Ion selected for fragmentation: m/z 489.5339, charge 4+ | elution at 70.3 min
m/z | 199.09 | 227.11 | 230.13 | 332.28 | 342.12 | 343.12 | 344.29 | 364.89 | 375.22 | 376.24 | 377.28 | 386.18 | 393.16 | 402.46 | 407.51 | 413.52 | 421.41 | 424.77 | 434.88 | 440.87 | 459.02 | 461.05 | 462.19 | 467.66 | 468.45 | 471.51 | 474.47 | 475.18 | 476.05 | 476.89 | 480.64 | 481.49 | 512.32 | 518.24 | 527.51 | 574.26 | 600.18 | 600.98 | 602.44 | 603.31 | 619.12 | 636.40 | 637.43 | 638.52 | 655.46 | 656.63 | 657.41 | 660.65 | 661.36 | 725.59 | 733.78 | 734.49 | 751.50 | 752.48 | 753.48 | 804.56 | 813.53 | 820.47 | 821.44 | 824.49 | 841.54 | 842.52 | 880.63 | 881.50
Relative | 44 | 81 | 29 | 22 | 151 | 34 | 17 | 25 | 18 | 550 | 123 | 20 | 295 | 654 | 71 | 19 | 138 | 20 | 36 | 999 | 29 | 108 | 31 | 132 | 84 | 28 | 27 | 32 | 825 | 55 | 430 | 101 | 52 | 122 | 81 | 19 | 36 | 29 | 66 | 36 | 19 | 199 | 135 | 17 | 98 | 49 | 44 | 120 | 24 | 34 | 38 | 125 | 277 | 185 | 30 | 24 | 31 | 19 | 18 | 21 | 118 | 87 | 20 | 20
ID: [TMT6plex]-RPTSGLHPEDFIK[TMT6plex]
Assignment confidence: secure
Modifications: a TMT 6/10/11-plex tag on the N-terminus and a TMT 6/10/11-plex tag on K13
Chemical formula: C83[13C]8H145N21[15N]2O24
Calculated mass: 1954.1042 Da
Precursor mass error: +1.2 ppm
Matched intensity: 44%
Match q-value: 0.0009
Species: Homo sapiens
Observed mass: 1954.106 Da
Order not shown by the fragments: R1-L6, H7-P8, F11-I12
Ions assigned:
m/z 376.24: y1
m/z 636.40: y3
m/z 751.50: y4
m/z 880.63: y5
m/z 841.54: b6
m/z 421.41: b6^2
m/z 402.46: b9^3
m/z 660.65: b10^2
m/z 527.51: b12^3
m/z 440.87: b10^3 or y5^2
m/z 377.28: y1 M+1

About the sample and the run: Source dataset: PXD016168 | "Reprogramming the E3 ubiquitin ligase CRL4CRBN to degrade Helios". The origin of the sample is Homo sapiens. Experimental condition: run type: fraction series; strain: Jurkat; material: cells; health: T-cell acute lymphoblastic leukemia cell line; time: 4 hours; tmt channels: vehicle (DMSO) x3, ALV1 1 µM, ALV2 1 µM; fraction: 7. Cleavage enzyme: trypsin. Acquired on Orbitrap Fusion Lumos with CID. Low-resolution MS/MS; allow 0.5 m/z on fragment masses.